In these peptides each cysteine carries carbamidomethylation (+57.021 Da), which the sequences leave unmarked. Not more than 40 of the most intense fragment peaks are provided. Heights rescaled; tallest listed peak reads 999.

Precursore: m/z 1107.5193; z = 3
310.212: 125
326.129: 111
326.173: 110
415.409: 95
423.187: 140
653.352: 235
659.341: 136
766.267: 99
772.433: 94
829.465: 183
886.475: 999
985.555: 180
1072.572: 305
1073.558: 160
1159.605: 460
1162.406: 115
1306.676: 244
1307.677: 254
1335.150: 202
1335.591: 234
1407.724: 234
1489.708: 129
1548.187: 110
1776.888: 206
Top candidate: EVDPLVYNM(ox)SHEDPGDVTFSSVGGLNEQIR
Match confidence: 90%
Formula: C142H218N38O52S
Precursor error: +1.7 ppm
Explained intensity: 68%
Bonds covered: 9 of 29
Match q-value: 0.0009
Protein match: AAA+ ATPase domain-containing protein (RvY_04340-1, A0A1D1UX23)
Taxon: Ramazzottius varieornatus
Order not fixed by the main ion series: E1-V6, Y7-V17, N26-R30
Labelled peaks: 310.212 internal PLV | 326.173 internal DPL | 423.187 b4-H2O | 653.352 b6 | 659.341 y5 | 772.433 y6 | 886.475 y8 | 985.555 y9 | 1072.572 y10 | 1159.605 y11 | 1306.676 y12 | 1307.677 y12 13C | 1407.724 y13

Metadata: The study covers Ramazzottius varieornatus and Hypsibius exemplaris. Conditions of this sample: material: storage cells; treatment: starved 48 h. Cleaved with trypsin. For these measurements the instrument was Orbitrap Exploris 480 and fragmentation was done by HCD.